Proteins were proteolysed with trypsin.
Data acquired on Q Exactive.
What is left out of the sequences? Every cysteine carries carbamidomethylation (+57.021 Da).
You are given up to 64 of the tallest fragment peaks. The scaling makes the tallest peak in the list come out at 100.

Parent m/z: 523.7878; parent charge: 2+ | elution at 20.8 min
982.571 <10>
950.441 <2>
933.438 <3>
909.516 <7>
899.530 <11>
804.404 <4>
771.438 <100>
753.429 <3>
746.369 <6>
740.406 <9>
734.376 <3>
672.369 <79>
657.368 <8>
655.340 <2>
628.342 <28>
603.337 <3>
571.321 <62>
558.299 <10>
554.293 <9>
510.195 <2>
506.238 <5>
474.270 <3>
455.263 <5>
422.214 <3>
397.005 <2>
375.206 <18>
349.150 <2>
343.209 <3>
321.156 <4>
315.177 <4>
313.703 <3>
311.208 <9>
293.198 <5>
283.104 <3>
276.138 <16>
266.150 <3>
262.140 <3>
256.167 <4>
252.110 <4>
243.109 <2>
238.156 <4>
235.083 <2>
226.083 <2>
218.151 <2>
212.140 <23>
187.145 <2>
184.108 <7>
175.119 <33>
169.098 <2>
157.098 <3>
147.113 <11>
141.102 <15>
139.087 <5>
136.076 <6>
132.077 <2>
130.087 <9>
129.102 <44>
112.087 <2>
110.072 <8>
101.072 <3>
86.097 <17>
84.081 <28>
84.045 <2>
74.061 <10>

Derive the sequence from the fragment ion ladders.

The neutral mass of the precursor (m/z 523.7878, 2+) is 1045.561 Da.

The y ions, taken from the C-terminus, build up from water plus a proton (19.018):
y1 175.119: +156.101 = R
y(n) 474.270: +299.151 = a gap, perhaps L/I + W
y(n) 571.321: +97.051 = P
y(n) 672.369: +101.048 = T
y(n) 771.438: +99.069 = V
y(n) 899.530: +128.092 = K
MH+ exceeds the last y ion by 147.04, corresponding to M(+15.99)

b ladder as read from the N-terminus, with a proton (1.007) as the base:
b2 276.138: +275.131 = a gap, perhaps F + Q, or K + M(+15.99)
b3 375.206: +99.068 = V

Reading, N- to C-terminus: M(ox)KVTP[299.151 Da]R (unresolved stretches are given as masses).

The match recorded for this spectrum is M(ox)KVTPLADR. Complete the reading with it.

299.151 Da is LAD, whose residues add up to 299.148.
Total: 1045.559 Da calculated, 1045.561 Da from the precursor.

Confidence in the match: firm
Marked peaks: 771.438 [y7] | 672.369 [y6] | 571.321 [y5] | 175.119 [y1] | 84.081 [imm K-NH3] | 212.140 [b2-CH4SO] | 375.206 [b3] | 86.097 [imm L/I] | 276.138 [b2] | 899.530 [y8] | 74.061 [imm T] | 740.406 [b7-NH3] | 311.208 [b3-CH4SO] | 554.293 [y5-NH3] | 474.270 [y4] | 753.429 [y7-H2O] | 655.340 [y6-NH3] | 112.087 [imm R-NH3]